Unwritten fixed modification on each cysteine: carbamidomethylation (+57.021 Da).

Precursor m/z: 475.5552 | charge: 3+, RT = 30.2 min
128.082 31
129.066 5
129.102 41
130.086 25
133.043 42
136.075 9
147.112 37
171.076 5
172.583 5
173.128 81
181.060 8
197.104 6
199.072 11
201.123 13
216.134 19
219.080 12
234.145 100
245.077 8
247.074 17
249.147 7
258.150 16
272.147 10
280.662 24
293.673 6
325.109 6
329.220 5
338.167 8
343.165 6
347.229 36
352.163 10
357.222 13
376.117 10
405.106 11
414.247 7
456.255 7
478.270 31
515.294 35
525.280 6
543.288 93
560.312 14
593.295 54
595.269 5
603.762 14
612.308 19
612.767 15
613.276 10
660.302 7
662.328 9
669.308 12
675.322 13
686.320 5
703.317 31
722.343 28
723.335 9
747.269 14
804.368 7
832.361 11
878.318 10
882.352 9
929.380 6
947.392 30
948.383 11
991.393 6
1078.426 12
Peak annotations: y1 +K = 147.112 | y2 +S = 234.145 | y3 +L = 347.229 | y4 +M = 478.270 | y5 +D = 593.295 | y6 +E = 722.343 | y10^2 = 612.767 | y11^2 +L = 669.308 | b2 +SL = 201.123 | b3 +R = 357.222 | b4 +G = 414.247 | b5 +E = 543.288 | b5^2 = 272.147 | b6 +C = 703.317 | b6^2 = 352.163 | b7 +E = 832.361 | b8 +D = 947.392 | b9 +M = 1078.426 | y1-H2O = 129.102 | y1-NH3 = 130.086 | y2-H2O = 216.134 | y3-H2O = 329.220 | y10-H2O^2 = 603.762 | y11-H2O^2 = 660.302 | b5-H2O = 525.280 | b8-H2O = 929.380 | a2 = 173.128 | a5 = 515.294 | a6 = 675.322 | a7 = 804.368 | DM-CO internal = 219.080 | ED internal = 245.077 | DM internal = 247.074 | EDM internal = 376.117 | CED internal = 405.106 | LRGE internal = 456.255 | imm. C(cam) = 133.043
First choice: SLRGECEDMLSK 99%
Modified residues: only the fixed ones | Molecular formula: C56H97N17O22S2 | Theoretical neutral mass: 1423.6436 Da | Precursor error: +0.2 ppm | Backbone bonds with an ion: 11 of 11 | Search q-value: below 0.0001 | From protein: Multimerin-1 (MMRN1, Q13201) | Protein's organism: Homo sapiens | Observed mass: 1423.644 Da | Specificity: one end was not made by the enzyme | Stretches of unproven order: none

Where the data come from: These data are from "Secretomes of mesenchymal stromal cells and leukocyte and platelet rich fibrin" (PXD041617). The sample was taken from Homo sapiens. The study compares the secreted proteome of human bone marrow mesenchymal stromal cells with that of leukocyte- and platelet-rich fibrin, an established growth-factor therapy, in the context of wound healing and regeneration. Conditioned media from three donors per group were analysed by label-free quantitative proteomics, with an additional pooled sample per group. Sample conditions: material: L-PRF conditioned medium; extract: conditioned medium, 3 kDa ultrafiltration. Digest: trypsin. Instrument: LTQ Orbitrap Elite; fragmentation: HCD.